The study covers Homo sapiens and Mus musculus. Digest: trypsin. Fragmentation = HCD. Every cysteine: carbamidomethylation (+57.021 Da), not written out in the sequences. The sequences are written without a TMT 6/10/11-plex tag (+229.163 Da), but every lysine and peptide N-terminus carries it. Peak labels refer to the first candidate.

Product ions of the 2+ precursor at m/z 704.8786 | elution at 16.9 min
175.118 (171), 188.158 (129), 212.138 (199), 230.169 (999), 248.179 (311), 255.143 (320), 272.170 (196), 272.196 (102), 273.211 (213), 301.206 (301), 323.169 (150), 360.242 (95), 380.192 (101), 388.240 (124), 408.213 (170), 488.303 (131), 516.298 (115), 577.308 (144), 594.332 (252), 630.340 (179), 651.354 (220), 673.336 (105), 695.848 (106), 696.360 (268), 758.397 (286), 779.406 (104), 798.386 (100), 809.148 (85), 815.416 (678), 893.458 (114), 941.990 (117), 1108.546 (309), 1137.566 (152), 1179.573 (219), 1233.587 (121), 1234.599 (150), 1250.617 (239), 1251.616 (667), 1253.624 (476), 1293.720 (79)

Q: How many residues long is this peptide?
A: Its length is 11 residues.

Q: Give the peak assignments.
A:
ion	m/z
y1	175.118
whole tag	230.169
y2-NH3	255.143
y2	272.170
a1	273.211
b1	301.206
int PPQ	323.169
a2	360.242
int QGPP	380.192
b2	388.240
a3	488.303
b3	516.298
y5-NH3	577.308
y5	594.332
b4	630.340
y6	651.354
prec-NH3 2+	696.360
b5	758.397
y7	779.406
b6-NH3	798.386
b6	815.416
y8	893.458
y10	1108.546
b9	1137.566

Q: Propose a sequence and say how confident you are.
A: ASQNQGPPQPR
Probability: 99%

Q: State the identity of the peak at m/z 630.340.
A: The ion b4 gives the peak at m/z 630.340; it corresponds to the first 4 residues (ASQN), charge 1+.

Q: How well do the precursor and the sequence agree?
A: That is an error of +0.3 ppm, since the calculated m/z is 704.8784.